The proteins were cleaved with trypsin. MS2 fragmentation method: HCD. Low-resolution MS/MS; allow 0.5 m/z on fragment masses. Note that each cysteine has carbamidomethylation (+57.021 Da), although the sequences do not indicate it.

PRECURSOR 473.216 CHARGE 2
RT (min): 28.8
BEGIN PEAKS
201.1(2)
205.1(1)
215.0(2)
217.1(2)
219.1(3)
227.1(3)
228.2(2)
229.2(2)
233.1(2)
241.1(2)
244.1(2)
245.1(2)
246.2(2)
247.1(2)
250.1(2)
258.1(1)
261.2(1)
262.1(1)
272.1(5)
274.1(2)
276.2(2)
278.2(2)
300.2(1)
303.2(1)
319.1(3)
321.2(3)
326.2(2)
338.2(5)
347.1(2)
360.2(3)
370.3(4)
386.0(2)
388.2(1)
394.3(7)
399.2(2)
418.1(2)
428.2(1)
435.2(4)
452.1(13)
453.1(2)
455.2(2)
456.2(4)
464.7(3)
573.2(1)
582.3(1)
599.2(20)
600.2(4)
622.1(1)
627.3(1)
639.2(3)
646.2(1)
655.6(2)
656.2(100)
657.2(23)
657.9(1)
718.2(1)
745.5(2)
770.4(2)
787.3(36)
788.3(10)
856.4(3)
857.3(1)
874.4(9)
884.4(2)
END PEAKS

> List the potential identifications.
* ASMGFNYR, probability 0.99

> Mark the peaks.
y2 338.2
y3 452.1
y4 599.2
y5 656.2
y6 787.3
y6 2+ 394.3
y7 874.4
y3-NH3 435.2
y5-NH3 639.2
y7-H2O 856.4
b3-H2O 272.1
a4 319.1
y3 13C 453.1
y4 13C 600.2
y5 13C 657.2
y6 13C 788.3

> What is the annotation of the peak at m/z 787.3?
It is y6 at m/z 787.3: the last 6 residues (MGFNYR), charge 1+.

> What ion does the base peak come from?
m/z 656.2 represents y5, namely the last 5 residues (GFNYR), charge 1+.

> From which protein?
Glucose-6-phosphate 3-dehydrogenase (ntdC, O07564), residues 114 to 121.

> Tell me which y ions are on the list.
y2, y3, y4, y5, y6 and y7.